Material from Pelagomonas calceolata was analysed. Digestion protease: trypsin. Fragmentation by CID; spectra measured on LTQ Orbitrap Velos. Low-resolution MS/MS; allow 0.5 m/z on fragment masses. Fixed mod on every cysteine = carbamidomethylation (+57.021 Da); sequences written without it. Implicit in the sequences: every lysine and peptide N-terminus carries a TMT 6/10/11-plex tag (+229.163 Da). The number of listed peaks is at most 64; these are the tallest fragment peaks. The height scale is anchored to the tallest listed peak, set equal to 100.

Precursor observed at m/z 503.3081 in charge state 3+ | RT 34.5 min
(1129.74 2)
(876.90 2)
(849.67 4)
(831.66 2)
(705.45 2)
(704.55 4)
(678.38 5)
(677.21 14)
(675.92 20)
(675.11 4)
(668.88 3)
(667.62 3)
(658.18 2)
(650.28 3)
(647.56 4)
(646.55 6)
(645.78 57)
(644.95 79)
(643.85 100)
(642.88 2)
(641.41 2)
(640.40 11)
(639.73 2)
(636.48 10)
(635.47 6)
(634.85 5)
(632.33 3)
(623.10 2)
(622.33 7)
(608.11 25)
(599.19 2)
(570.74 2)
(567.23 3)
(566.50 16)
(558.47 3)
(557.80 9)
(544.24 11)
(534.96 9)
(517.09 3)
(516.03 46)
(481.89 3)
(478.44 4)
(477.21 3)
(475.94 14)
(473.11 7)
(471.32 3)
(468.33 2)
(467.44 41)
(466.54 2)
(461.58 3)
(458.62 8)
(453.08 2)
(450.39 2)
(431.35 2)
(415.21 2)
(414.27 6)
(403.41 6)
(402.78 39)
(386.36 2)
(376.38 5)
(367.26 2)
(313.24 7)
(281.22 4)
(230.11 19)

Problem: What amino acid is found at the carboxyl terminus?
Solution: Lysine, K.

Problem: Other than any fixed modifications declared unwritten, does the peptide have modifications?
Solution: Yes, report oxidation on M1.

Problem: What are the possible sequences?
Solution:
#1 M(ox)TPEAKK: high

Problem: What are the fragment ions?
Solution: 376.38 y1, 402.78 y3 2+, 467.44 y4 2+, 516.03 y5 2+, 566.50 y6 2+, 478.44 b2, 704.55 b4, 458.62 y4-H2O 2+ or y4-NH3 2+, 705.45 b4 13C

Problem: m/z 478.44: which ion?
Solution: The ion at m/z 478.44 is b2, corresponding to the first 2 residues (MT), charge 1+.

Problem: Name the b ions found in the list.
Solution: b2 and b4.

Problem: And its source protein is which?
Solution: Uncharacterized protein (PECAL_3P15780, A0A8J2SPX6), residues 239 to 245.

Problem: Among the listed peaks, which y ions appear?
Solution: y1, y3, y4, y5 and y6.